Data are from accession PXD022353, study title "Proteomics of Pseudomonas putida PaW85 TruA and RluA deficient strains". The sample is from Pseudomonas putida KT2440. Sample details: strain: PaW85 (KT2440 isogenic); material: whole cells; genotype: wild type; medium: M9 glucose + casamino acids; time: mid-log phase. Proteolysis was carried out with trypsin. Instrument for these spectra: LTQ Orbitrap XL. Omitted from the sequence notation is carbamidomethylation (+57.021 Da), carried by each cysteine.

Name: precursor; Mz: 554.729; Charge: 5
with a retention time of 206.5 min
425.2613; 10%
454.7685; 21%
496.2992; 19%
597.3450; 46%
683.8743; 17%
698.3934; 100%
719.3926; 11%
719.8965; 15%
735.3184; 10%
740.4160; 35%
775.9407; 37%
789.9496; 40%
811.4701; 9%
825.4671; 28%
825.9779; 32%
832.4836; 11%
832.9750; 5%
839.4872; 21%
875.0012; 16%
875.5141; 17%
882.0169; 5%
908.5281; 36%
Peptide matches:
1) IASLYRLPELSHGILVVPITTALHR | probable
PTMs: none
Elemental formula: C128H213N35O33
Calculated mass: 2768.6065 Da
Explained intensity: 59%
Backbone bonds with an ion: 10 of 24
From protein: Transcription-repair-coupling factor (mfd, Q88KZ1)
Location: 92-116
Residues whose order the peaks leave open: I1-G13, L23-R25
Matched peaks:
425.2613; 10% y3
454.7685; 21% y8^2
496.2992; 19% y4
597.3450; 46% y5
683.8743; 17% ?
698.3934; 100% y6
719.3926; 11% b13^2
719.8965; 15% b13^2 isotope
735.3184; 10% ?
740.4160; 35% ?
775.9407; 37% b14^2
789.9496; 40% ?
811.4701; 9% y7
825.4671; 28% ?
825.9779; 32% ?
832.4836; 11% b15^2
832.9750; 5% ?
839.4872; 21% ?
875.0012; 16% ?
875.5141; 17% ?
882.0169; 5% b16^2
908.5281; 36% y8